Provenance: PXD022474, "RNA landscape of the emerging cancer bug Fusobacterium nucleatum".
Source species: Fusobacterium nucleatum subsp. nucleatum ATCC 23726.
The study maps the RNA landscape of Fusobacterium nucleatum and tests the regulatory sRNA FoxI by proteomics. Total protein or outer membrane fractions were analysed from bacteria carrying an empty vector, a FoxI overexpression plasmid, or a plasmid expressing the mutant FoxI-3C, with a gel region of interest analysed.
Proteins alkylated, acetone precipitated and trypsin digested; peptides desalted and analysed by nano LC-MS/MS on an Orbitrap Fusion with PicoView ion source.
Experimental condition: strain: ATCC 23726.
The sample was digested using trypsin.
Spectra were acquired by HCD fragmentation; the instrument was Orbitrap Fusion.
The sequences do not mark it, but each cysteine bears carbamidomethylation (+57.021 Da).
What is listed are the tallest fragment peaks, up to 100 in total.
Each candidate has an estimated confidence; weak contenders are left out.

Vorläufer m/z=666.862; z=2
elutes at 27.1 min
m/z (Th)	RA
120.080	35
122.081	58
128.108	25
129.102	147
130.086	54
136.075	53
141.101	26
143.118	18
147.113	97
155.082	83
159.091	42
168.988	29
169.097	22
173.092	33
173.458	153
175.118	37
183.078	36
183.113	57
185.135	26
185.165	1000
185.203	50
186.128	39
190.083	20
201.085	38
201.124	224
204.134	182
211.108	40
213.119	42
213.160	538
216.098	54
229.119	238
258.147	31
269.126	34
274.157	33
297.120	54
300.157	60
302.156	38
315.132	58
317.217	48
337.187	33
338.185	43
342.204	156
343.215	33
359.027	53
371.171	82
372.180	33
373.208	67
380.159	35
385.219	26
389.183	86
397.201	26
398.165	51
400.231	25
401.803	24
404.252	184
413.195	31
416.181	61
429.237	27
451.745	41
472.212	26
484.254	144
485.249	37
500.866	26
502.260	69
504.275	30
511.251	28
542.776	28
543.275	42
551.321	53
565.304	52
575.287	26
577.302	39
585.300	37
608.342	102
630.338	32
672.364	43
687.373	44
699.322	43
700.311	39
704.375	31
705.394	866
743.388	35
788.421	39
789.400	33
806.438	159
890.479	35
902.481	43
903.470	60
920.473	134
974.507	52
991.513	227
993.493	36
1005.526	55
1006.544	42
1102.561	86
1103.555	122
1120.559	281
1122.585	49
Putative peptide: IVEANTPGFSIGK
ID confidence: 99%
Other contenders: none close
Modified residues: none
Theoretical neutral mass: 1331.7085 Da
Share of listed intensity explained: 70%
Protein: Acyl-CoA dehydrogenase, C-terminal domain protein (bcd2, D5RDU9)
Specificity: one end was not made by the enzyme
Residues whose order the peaks leave open: I1-V2
Peaks accounted for:
- 120.080: immonium F
- 129.102: y1-H2O
- 130.086: y1-NH3
- 147.113: y1
- 155.082: PG internal
- 173.092: EA-CO internal
- 183.078: EA-H2O internal
- 183.113: SI-H2O internal
- 185.165: a2
- 201.085: EA internal
- 201.124: SI internal
- 204.134: y2
- 211.108: VE-H2O internal
- 213.160: b2
- 216.098: NT internal
- 229.119: VE internal
- 297.120: EAN-H2O internal
- 300.157: VEA internal
- 315.132: EAN internal
- 317.217: y3
- 342.204: b3
- 389.183: PGFS internal
- 404.252: y4
- 451.745: y9-H2O^2+
- 551.321: y5
- 608.342: y6
- 687.373: y7-H2O
- 705.394: y7
- 788.421: y8-H2O
- 789.400: y8-NH3
- 806.438: y8
- 902.481: y9-H2O
- 903.470: y9-NH3
- 920.473: y9
- 974.507: y10-NH3
- 991.513: y10
- 1102.561: y11-H2O
- 1103.555: y11-NH3
- 1120.559: y11